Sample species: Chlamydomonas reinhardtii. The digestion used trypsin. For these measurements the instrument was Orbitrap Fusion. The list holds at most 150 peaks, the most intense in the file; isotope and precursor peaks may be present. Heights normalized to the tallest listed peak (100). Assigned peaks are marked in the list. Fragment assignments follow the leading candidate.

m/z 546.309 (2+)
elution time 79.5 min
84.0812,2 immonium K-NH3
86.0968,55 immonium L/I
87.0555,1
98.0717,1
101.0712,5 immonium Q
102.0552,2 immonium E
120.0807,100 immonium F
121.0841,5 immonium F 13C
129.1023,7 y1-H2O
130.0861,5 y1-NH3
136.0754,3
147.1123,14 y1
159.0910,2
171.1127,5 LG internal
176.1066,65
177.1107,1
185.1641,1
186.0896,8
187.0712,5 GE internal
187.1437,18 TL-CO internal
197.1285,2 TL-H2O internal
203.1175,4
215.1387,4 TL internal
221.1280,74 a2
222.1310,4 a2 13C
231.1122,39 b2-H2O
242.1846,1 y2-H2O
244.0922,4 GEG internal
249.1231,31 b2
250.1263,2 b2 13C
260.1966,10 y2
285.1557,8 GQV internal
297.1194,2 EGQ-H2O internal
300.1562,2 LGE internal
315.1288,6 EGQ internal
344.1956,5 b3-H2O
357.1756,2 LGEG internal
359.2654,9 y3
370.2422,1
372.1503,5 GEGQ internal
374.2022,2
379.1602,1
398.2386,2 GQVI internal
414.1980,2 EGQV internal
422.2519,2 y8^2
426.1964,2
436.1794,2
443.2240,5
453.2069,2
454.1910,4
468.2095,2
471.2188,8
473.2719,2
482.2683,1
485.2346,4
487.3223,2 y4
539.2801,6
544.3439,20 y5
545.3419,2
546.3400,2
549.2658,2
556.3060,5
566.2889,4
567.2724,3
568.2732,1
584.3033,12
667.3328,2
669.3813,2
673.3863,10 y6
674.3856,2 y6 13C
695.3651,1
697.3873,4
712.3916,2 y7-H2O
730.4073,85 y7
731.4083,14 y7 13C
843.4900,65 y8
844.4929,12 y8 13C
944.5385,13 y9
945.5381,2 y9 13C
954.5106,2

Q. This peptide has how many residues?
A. The peptide is 10 residues long.

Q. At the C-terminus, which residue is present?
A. Residue: lysine (K).

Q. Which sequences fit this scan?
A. {"FTLGEGQVIK": "near certain, 99%"}